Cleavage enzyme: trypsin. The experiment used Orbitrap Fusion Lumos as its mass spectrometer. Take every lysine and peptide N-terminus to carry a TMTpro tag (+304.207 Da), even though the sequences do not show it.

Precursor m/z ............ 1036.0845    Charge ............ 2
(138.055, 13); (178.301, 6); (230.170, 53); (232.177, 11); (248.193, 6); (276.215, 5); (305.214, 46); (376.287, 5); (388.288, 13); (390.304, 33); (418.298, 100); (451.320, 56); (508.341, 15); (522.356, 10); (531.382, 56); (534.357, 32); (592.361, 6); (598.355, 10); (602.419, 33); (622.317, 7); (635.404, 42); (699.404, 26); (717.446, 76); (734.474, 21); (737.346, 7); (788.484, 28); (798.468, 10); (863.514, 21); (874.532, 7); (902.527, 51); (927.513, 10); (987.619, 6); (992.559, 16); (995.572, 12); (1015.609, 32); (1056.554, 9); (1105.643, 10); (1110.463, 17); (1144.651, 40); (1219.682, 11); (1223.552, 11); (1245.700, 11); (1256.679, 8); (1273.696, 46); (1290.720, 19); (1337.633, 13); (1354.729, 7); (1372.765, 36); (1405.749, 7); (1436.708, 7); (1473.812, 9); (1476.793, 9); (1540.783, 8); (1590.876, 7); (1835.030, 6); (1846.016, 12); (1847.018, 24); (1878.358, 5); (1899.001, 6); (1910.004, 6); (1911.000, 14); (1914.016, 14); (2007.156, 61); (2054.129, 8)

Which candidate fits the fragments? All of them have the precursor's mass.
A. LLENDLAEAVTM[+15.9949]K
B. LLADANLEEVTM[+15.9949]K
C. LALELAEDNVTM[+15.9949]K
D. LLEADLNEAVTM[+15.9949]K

Best fit: B

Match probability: 0.99
Ion assignments: y1 451.320; y2 598.355; y3 699.404; y4 798.468; y5 927.513; y6 1056.554; y9 1354.729; y11 1540.783; b1 418.298; b2 531.382; b3 602.419; b4 717.446; b5 788.484; b6 902.527; b7 1015.609; b8 1144.651; b9 1273.696; b10 1372.765; b11 1473.812; y2-CH4SO 534.357; y3-CH4SO 635.404; y4-CH4SO 734.474; y5-CH4SO 863.514; y6-CH4SO 992.559; y7-CH4SO 1105.643; y8-CH4SO 1219.682; y9-CH4SO 1290.720; y10-CH4SO 1405.749; y11-CH4SO 1476.793; b9-NH3 1256.679; a1 390.304; a6 874.532; a7 987.619; a9 1245.700; whole tag 305.214